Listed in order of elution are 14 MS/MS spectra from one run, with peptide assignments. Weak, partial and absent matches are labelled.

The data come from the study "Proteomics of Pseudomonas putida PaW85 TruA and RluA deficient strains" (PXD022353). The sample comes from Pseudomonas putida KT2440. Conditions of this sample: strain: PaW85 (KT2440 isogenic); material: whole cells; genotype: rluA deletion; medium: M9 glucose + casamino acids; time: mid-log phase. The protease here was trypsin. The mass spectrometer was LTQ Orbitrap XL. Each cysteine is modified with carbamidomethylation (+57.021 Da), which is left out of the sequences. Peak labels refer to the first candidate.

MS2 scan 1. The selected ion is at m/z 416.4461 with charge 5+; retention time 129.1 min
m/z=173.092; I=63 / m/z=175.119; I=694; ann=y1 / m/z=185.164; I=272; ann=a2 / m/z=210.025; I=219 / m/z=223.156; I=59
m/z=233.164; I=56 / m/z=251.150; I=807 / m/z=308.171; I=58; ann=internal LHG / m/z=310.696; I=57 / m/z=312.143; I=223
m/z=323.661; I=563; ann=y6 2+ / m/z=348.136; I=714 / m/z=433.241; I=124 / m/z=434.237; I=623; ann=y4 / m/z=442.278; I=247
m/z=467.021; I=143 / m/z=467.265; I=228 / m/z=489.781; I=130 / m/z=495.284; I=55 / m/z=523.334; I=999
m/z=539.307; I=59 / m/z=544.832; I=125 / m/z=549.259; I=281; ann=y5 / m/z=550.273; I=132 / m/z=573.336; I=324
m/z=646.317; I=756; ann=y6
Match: VLHLHGGLHLLKLPDGTTR at M+1 - about even

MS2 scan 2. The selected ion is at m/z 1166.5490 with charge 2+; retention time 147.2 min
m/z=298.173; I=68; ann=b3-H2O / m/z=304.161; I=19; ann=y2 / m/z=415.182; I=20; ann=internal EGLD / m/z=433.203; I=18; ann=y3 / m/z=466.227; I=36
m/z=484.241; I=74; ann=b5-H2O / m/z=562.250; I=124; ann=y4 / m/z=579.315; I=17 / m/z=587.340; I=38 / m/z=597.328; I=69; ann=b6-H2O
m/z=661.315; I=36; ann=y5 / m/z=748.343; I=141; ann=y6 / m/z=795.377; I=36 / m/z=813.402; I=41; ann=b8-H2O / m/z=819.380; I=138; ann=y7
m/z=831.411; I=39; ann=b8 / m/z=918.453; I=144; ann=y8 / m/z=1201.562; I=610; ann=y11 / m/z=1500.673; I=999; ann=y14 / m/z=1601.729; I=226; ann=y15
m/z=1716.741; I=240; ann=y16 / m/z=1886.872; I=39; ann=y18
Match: TTIEGLDTPSDPADVASVEEER at M+1 - highly likely
Formula: C96H155N25O42; Theoretical neutral mass: 2330.0761 Da; Bond coverage: 12 of 21; Source protein: C4-type zinc finger protein, DksA/TraR family (PP_2220, Q88KS0)

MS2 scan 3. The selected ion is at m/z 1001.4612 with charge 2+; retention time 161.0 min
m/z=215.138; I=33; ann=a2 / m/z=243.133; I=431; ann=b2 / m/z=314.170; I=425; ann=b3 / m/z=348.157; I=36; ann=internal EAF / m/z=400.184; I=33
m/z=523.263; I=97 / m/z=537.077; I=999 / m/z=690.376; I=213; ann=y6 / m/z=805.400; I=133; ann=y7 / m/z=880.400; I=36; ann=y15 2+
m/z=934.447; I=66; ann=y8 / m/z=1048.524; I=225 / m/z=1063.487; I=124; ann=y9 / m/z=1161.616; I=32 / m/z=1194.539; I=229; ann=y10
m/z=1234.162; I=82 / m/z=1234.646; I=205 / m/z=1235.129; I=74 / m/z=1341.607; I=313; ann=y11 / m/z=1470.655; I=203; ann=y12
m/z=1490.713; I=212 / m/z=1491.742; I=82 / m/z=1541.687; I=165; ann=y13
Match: LEAFAEFMEEN[+0.9840]GEKQTK - almost certain
Formula: C87H132N20O32S; Theoretical neutral mass: 2000.9037 Da; Bond coverage: 10 of 16; Source protein: Uncharacterized protein (PP_5516, A0A140FW71)

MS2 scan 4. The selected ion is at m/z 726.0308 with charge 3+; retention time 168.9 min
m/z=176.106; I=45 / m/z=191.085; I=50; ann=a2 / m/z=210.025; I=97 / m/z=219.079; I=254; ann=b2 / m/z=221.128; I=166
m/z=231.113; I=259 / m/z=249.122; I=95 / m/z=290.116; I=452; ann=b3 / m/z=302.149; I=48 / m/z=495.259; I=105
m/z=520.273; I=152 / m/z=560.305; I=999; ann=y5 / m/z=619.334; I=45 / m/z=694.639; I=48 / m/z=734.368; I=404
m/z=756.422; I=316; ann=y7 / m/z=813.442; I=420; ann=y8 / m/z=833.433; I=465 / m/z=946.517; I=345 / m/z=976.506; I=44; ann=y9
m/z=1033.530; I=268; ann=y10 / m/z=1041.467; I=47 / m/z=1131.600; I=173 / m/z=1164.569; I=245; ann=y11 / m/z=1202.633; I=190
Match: AM[+15.9949]AVAGVDPAIMGYGPVPSTQK - more likely than not / SMAVAGVDPAIMGYGPVPSTQK - less likely
More than one peptide fits the precursor and some of the fragments.

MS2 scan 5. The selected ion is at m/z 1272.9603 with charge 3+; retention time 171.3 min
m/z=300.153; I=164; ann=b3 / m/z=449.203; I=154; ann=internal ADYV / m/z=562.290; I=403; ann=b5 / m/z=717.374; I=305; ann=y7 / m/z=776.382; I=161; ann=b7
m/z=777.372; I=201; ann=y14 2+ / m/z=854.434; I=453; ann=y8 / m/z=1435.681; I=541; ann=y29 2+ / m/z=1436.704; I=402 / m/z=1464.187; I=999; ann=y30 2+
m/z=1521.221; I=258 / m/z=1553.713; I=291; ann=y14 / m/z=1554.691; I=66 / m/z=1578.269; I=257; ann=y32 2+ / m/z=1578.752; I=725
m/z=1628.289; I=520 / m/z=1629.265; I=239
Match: LADYVVDIGPGAGVHGGQIVAEGSPQEVMDHPDSLTGK at M+1 - about even

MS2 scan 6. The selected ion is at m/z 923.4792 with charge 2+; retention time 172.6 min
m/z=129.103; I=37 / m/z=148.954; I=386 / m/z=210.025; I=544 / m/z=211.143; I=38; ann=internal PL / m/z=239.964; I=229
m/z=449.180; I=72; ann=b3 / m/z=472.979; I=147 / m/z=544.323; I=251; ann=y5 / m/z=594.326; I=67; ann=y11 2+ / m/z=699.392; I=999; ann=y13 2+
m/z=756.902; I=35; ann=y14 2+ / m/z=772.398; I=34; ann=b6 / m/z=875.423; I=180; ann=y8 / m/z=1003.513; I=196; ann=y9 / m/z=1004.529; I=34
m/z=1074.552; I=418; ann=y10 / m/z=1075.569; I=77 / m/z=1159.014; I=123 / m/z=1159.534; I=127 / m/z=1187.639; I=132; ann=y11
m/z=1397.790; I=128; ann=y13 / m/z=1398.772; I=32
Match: FWDPLLAKDTN[+0.9840]GALQR - highly likely
Formula: C84H128N22O25; Theoretical neutral mass: 1844.9421 Da; Bond coverage: 7 of 15; Source protein: Pyruvate dehydrogenase E1 component (aceE, Q88QZ5)

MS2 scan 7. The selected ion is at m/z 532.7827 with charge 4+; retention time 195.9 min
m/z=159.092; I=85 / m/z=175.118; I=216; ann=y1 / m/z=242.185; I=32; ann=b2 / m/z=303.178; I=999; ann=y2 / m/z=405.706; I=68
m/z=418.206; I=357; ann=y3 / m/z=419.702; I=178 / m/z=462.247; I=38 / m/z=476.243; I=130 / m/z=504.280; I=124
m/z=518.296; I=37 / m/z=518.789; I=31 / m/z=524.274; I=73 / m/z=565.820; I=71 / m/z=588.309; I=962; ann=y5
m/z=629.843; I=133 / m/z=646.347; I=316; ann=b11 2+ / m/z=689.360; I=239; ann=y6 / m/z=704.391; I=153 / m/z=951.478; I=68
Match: IKKPMNFGFLDFTGLDQR at M+1 - highly likely
Formula: C98H151N25O26S; Theoretical neutral mass: 2126.0983 Da; Bond coverage: 7 of 17; Source protein: Aminoglycoside phosphotransferase domain-containing protein (PP_4684, Q88DY4)

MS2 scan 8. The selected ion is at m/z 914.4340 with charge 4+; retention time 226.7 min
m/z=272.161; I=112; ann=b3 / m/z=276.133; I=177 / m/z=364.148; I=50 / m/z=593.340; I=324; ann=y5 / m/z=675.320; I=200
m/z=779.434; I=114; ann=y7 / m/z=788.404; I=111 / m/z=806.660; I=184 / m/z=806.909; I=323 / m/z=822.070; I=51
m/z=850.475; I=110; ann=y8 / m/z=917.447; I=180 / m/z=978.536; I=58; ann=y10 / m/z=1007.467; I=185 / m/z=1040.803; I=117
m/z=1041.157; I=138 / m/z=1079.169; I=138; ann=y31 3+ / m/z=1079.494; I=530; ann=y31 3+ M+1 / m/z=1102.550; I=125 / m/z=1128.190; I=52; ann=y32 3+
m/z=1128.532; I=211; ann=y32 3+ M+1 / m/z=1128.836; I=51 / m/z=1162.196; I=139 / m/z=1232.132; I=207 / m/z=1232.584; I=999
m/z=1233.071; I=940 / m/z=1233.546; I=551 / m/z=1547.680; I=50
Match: GITFDTGGISLKPGAGMDEMKYDMCGAASVFGTLR at M+1 - about even

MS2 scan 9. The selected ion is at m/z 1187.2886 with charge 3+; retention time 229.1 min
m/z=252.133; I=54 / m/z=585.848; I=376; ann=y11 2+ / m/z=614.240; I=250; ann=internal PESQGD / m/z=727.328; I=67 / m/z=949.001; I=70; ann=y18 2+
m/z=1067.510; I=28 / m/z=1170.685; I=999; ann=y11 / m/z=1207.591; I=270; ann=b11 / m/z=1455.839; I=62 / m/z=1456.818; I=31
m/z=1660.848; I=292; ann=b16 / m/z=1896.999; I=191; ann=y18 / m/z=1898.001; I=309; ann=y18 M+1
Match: EFYKPLETGAAPATALPESQGDIPPLGYALAQLK at M+3 - about even

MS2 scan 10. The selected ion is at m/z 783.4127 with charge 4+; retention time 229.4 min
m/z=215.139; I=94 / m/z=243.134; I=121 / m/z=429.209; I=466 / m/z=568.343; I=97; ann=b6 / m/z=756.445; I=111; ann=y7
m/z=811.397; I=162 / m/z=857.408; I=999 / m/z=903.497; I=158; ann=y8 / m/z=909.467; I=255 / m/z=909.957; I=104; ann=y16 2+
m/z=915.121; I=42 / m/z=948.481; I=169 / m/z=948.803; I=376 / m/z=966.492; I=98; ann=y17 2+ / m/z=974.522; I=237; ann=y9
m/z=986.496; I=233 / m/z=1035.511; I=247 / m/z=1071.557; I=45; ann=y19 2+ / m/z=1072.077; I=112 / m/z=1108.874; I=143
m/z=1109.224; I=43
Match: QVIAGVPCYPLLSDKAEWQAFSLNPGLR at M+1 - about even

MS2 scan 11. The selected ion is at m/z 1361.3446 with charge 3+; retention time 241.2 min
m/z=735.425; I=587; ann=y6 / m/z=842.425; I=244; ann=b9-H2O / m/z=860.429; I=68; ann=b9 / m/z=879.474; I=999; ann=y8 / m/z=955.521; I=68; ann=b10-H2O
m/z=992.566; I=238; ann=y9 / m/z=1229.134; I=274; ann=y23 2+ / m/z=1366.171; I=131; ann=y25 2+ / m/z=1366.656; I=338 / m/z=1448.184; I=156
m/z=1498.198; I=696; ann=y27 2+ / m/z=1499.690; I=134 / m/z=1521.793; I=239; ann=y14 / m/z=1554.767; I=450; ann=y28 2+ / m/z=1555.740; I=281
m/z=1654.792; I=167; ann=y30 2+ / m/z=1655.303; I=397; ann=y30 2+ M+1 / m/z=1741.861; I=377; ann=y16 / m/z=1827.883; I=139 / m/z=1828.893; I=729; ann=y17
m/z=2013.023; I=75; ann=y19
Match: LISATDTASLITYCNPEFAAISGYSEAELIGSPHNLVR at M+1 - highly likely
Formula: C180H282N46O60S; Theoretical neutral mass: 4080.0150 Da; Bond coverage: 13 of 37; Source protein: Aerotaxis receptor (PP_2257, Q88KN3)

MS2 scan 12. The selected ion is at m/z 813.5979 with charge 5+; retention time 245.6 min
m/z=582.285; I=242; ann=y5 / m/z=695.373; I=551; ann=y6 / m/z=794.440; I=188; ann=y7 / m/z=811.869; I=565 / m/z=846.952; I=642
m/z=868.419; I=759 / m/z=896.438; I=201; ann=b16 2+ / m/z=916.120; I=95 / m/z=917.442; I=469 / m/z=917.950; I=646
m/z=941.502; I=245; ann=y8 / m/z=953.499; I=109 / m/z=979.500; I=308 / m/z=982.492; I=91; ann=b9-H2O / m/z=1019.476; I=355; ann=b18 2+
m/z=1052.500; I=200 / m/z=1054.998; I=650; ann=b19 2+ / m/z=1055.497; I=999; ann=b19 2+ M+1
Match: HGHLVVDEIYHGLTYGMDAPSVLEVDDSAFVLNSFSK at M+2 - about even

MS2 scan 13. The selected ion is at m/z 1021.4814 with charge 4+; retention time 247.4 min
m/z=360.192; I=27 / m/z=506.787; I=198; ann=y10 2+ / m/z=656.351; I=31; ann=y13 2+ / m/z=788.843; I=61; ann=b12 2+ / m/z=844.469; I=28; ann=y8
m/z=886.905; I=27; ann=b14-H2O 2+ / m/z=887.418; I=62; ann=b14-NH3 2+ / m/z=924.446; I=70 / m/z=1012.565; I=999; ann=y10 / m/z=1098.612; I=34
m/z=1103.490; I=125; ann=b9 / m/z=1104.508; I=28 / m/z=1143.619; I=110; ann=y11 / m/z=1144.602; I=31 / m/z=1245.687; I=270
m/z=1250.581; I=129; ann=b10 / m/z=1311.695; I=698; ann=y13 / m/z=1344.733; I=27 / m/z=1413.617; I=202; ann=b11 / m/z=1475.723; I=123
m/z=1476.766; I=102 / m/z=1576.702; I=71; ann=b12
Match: KMTEEQQDIFYYITVMN[+0.9840]ESYQQPAMPAGVEEGIIK at M+1 - less likely / KMTEEQQDIFYYITVMNESYQQ[+0.9840]PAMPAGVEEGIIK at M+1 - less likely / KMTEEQQDIFYYITVMNESYQQPAMPAGVEEGIIK at M+2 - less likely / KMTEEQQDIFYYITVMNESYQ[+0.9840]QPAMPAGVEEGIIK at M+1 - less likely
Either deamidation, or the instrument picked a heavier isotope.

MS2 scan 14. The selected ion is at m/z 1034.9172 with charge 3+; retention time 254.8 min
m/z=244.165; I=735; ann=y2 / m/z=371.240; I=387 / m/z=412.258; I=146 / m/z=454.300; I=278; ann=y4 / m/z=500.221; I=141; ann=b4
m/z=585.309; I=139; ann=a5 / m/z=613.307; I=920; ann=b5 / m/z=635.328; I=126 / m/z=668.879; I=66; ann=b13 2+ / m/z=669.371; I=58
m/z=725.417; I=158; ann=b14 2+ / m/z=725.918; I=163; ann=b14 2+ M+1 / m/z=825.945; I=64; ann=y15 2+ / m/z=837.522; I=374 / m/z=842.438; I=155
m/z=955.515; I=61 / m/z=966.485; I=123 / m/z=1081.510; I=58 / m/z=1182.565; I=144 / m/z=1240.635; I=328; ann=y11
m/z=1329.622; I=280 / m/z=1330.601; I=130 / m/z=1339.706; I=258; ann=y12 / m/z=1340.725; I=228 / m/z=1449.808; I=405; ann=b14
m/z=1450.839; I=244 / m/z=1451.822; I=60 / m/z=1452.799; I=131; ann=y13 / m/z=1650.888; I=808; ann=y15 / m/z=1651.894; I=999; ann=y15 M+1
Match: FSQHIPGKATVGLLPTIVEDSLNDLPIPK at M+3 - highly likely
Formula: C142H231N35O42; Theoretical neutral mass: 3098.7016 Da; Bond coverage: 9 of 28; Source protein: Glycine--tRNA ligase beta subunit (glyS, Q88RR9)